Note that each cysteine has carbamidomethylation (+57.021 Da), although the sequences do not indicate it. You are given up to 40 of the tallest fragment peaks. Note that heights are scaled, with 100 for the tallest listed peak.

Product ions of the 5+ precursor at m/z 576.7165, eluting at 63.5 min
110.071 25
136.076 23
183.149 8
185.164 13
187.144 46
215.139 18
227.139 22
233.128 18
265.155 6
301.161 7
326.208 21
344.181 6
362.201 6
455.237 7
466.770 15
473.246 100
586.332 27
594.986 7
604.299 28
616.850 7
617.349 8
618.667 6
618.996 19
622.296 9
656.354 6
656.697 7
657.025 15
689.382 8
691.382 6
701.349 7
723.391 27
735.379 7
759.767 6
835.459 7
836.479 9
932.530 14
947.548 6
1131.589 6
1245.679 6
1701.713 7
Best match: TLEPYPLVIAGEHNIPWLLHLPGSGR
Est. probability: 0.99
Mods: none | Formula: C135H207N35O35 | Error: -1.1 ppm | Protein: Gamma-glutamylaminecyclotransferase (GGACT, Q9BVM4) | Species: Homo sapiens | Measured neutral mass: 2878.546 Da | Residues whose order the peaks leave open: T1-L2, P4-Y5, G11-I15, P16-L18, G23-R26
Interpreted peaks:
  110.071 Imm-H
  136.076 Imm-Y
  187.144 a(2)
  215.139 b(2)
  301.161 y(3)-H2O
  344.181 b(3)
  362.201 y(7)++
  455.237 y(5)-H2O
  466.770 y(9)-NH3++
  473.246 y(5)
  586.332 y(6)
  594.986 y(16)+++
  604.299 b(5)
  616.850 y(11)++
  617.349 y(11)++ isotope
  618.667 y(17)+++
  656.354 y(18)+++
  689.382 y(19)+++
  701.349 b(6)
  723.391 y(7)
  835.459 b(22)+++
  836.479 y(8)
  932.530 y(9)-NH3

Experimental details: The biological material was derived from Homo sapiens. Peptides were produced with trypsin as the protease. Fragmentation technique: HCD.